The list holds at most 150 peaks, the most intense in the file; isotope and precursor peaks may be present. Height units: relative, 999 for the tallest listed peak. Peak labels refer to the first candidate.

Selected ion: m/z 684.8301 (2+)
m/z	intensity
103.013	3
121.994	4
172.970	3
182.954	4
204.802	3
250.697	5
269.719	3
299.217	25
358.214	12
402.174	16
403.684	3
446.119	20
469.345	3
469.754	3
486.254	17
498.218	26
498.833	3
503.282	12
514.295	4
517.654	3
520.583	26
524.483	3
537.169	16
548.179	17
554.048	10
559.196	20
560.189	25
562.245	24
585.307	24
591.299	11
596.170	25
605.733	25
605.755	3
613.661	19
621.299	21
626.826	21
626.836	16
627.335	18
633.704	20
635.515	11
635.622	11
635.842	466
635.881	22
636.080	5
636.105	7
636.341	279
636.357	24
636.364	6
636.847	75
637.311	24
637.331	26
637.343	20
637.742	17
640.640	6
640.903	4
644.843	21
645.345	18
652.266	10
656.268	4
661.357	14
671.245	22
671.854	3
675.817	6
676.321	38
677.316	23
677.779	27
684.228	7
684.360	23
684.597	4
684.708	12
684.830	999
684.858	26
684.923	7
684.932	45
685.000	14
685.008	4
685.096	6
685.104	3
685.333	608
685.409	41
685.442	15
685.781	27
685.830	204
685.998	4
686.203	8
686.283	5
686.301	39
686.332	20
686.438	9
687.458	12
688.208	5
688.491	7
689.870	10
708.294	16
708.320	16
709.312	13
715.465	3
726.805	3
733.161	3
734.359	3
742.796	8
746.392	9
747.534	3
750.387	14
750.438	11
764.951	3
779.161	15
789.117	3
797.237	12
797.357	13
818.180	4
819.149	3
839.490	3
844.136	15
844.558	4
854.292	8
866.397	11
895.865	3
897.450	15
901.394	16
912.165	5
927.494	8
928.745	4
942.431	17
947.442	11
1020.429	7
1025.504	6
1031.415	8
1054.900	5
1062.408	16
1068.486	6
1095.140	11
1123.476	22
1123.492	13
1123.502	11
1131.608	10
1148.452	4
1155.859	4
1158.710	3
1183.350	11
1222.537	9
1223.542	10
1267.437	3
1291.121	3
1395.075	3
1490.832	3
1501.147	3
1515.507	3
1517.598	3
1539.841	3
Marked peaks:
* 503.282 = y4
* 661.357 = y6
* 708.320 = b6
* 1123.476 = b10
* 562.245 = b10++
* 1222.537 = b11
* 486.254 = y4-NH3
* 1025.504 = b10-H3PO4
* 299.217 = a3
* 635.842 = precursor-H3PO4++
* 675.817 = precursor-H2O++
* 676.321 = precursor-NH3++
* 684.830 = precursor++
* 1223.542 = b11 M+1
Best hit: RGLS(+79.97)VDSAQEVK
Assignment confidence: 0.85
Runners-up: n/a
PTMs: phosphorylation on S4; Chemical formula: C53H94N17O23P; Theoretical neutral mass: 1367.6446 Da; Bond coverage: 4 of 11; Protein's organism: Homo sapiens; Neutral mass: 1367.646 Da; Residues whose order the peaks leave open: R1-D6, S7-A8, Q9-E10

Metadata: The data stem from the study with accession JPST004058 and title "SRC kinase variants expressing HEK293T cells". The origin of the sample is Homo sapiens. Recorded for this sample: strain: HEK293T; material: cell lysate; extract: TiO2 phosphopeptide enrichment. The digest was prepared with trypsin.